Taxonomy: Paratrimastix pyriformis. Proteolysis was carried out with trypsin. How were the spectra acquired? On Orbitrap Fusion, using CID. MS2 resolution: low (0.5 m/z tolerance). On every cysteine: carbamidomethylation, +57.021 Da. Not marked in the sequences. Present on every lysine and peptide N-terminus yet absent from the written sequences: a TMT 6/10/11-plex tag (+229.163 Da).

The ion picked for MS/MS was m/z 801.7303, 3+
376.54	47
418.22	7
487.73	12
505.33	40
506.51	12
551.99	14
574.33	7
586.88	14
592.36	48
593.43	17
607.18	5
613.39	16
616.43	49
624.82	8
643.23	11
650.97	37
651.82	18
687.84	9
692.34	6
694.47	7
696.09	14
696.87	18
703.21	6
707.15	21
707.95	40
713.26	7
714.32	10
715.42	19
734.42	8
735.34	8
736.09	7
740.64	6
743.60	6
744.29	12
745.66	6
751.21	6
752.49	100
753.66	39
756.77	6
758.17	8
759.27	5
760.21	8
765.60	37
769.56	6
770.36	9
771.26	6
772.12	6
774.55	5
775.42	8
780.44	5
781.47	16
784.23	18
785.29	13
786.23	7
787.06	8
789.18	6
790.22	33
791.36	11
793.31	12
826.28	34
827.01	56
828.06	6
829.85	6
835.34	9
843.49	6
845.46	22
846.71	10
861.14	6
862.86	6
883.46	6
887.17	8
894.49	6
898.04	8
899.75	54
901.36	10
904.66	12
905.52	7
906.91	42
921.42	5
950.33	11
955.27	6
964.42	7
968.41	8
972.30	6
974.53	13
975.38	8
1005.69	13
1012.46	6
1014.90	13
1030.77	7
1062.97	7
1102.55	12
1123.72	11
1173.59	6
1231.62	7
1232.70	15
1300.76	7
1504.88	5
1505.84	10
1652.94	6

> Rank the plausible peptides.
LQAATMEQECLFCSEK (near certain)

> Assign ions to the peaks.
b7^2: 487.73
y2: 505.33
y2 13C: 506.51
b8^2: 551.99
y3-18: 574.33
y7^2: 586.88
y3: 592.36
y3 13C: 593.43
b4: 613.39
b9^2: 616.43
b5: 714.32
y9^2: 715.42
y4-18: 734.42
y4: 752.49
y4 13C: 753.66
b12^2: 826.28
b6 or y11^2: 845.46
b13^2: 906.91
b14^2: 950.33
b7: 974.53
b7 13C: 975.38
b15-18^2: 1005.69
y6: 1012.46
b15^2: 1014.90
b8: 1102.55
b9: 1231.62
b11: 1504.88

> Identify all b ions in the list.
b4, b5, b7, b8, b9, b11, b12, b13, b14 and b15.